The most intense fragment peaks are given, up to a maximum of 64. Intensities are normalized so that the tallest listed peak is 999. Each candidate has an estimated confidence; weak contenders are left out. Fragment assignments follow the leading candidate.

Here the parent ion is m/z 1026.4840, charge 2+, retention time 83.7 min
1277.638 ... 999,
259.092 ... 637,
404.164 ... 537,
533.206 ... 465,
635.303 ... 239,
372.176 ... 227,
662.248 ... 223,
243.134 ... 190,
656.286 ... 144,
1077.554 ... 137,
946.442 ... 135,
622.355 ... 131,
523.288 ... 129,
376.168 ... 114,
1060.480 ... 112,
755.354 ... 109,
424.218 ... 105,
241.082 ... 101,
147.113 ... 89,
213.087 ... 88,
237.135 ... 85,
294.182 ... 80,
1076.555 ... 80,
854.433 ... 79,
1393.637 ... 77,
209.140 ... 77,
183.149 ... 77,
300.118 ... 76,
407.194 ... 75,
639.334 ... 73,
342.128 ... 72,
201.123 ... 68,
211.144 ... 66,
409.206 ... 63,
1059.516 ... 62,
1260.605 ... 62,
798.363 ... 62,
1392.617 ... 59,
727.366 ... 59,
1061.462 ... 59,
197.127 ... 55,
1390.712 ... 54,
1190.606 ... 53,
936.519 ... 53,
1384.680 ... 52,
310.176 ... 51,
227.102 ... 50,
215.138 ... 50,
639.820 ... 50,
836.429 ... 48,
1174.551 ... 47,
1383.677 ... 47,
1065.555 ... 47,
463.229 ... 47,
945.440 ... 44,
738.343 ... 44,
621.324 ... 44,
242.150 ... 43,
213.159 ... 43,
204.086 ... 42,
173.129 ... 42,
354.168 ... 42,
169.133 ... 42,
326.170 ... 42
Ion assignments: y1 at 147.113, internal-IP-CO at 183.149, internal-IP at 211.144, internal-PD at 213.087, internal-IE-CO at 215.138, internal-EE-H2O at 241.082, internal-IE at 243.134, internal-EE at 259.092, y2 at 310.176, internal-IPD at 326.170, internal-PDE at 342.128, internal-IEE-H2O at 354.168, internal-IEE at 372.176, a3 at 376.168, b3 at 404.164, y3-NH3 at 407.194, y3 at 424.218, y4 at 523.288, b4 at 533.206, y5 at 622.355, internal-PDETNV at 656.286, b5 at 662.248, y8 at 936.519, y9 at 1065.555, y11-NH3 at 1260.605, y11 at 1277.638, y12 at 1390.712
Candidates, best first:
* C[Pyro-carbamidomethyl]FIEEIPDETNVVVNYK (likely)
Observed mass: 2050.953 Da

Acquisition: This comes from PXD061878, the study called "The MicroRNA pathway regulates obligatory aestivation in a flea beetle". The sample analysed here came from Psylliodes chrysocephalus. Sample conditions: material: whole body, adult females (pool of 4). The digest was prepared with trypsin. Spectra were recorded on Q Exactive using HCD fragmentation.